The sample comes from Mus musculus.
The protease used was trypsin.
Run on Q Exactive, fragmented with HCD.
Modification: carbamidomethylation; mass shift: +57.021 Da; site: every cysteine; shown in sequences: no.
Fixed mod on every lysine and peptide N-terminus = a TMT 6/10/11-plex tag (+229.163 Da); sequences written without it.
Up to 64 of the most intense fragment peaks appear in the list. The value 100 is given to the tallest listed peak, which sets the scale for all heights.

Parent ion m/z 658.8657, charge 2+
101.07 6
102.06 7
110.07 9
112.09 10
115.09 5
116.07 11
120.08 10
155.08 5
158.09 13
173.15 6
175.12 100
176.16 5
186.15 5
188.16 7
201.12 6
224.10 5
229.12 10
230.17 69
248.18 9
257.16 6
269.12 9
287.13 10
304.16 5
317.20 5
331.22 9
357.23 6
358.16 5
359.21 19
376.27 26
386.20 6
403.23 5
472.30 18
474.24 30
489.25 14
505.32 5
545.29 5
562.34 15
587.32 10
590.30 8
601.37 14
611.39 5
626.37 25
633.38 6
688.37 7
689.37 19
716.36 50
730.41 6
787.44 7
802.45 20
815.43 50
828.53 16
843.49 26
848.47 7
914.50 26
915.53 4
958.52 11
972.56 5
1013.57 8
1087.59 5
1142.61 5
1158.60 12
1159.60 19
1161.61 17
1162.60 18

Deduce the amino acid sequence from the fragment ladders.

In neutral form, the 2+ precursor at m/z 658.8657 has a mass of 1315.717 Da.

y series, read from the C-terminus, beginning at water plus a proton (19.018):
y1 175.12: +156.10 = R
y2 304.16: +129.04 = E
y3 403.23: +99.07 = V
y5 601.37: +198.14 = perhaps V + V
y6 730.41: +129.04 = E
y7 843.49: +113.08 = L/I
y8 958.52: +115.03 = D
How far from the last y ion to MH+? 358.20 = E with the terminal +229.16

b-ion series, N-terminus onward, starting at 1.007 (a proton):
b1 359.21: +358.20 = E with the terminal +229.16
b2 474.24: +115.03 = D
b3 587.32: +113.08 = L/I
b4 716.36: +129.04 = E
b5 815.43: +99.07 = V
b6 914.50: +99.07 = V
b7 1013.57: +99.07 = V
b8 1142.61: +129.04 = E
From the final b ion to the full peptide (MH+, water subtracted): 156.10 = R

EDLEVVVER, calculated mass 1315.719 Da, is the peptide that was matched. The masses do not tell L from I, so that choice is not read from the ladders.

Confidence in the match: 99%
Peak assignments:
  102.06 immonium E
  112.09 immonium R-NH3
  158.09 y1-NH3
  175.12 y1
  201.12 internal DL-CO
  229.12 internal DL
  230.17 tag ion
  287.13 y2-NH3
  304.16 y2
  331.22 a1
  358.16 internal DLE
  359.21 b1
  386.20 y3-NH3
  403.23 y3
  474.24 b2
  587.32 b3
  601.37 y5
  688.37 a4
  716.36 b4
  730.41 y6
  787.44 a5
  815.43 b5
  843.49 y7
  914.50 b6
  958.52 y8
  1013.57 b7
  1142.61 b8
Apparently also in the isolation window: SGDTVLIGAVR, 2+, precursor 658.89. Ions: b3 489.25, b4 590.30, b5 689.37, b6 802.45, y8 828.53, b7 915.53, b8 972.56